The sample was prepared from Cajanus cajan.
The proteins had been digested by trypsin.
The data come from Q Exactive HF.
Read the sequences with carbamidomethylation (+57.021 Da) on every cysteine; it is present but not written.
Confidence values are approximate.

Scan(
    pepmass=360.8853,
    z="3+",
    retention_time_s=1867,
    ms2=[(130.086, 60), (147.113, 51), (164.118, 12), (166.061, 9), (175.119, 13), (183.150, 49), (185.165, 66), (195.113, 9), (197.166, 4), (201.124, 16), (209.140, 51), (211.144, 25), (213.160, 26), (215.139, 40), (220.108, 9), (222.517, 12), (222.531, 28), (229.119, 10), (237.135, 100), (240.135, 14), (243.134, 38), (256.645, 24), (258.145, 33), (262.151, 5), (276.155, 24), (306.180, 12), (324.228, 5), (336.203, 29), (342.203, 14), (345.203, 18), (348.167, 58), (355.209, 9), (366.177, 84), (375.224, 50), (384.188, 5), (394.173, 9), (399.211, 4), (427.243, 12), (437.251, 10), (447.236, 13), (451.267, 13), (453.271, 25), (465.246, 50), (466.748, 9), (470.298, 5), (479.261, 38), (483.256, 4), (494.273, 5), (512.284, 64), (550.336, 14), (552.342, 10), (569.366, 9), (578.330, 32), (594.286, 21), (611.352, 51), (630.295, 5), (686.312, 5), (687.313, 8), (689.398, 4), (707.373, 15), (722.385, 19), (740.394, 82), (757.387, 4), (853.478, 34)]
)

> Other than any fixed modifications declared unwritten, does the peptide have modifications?
No, there is none to report.

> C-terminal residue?
Lysine, written K.

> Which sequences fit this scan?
{"KVLEVHVEK": "very high"}

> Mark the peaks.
{"y1": 147.113, "y2": 276.155, "y3": 375.224, "y4": 512.284, "y4^2": 256.645, "y5": 611.352, "y5^2": 306.180, "y6": 740.394, "y7": 853.478, "y7^2": 427.243, "b4": 470.298, "b5": 569.366, "y1-17": 130.086, "y2-18": 258.145, "y4-18": 494.273, "y6-18": 722.385, "b2-17": 211.144, "b3-17": 324.228, "b4-17": 453.271, "b5-17": 552.342, "b6-17": 689.398, "b6-17^2": 345.203, "parent-17^3": 355.209, "internal-VHV": 336.203, "internal-VLE": 342.203, "internal-EVH-18": 348.167, "internal-EVH": 366.177, "internal-EVHV": 465.246, "internal-LEVH": 479.261}

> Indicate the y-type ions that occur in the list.
y1, y2, y3, y4, y5, y6 and y7.

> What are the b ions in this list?
b4 and b5.

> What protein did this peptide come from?
DnaJ protein isogeny ANJ1 (KK1_038968, A0A151RB53), residues 254 to 262; it is shared, with other genes numbering 1.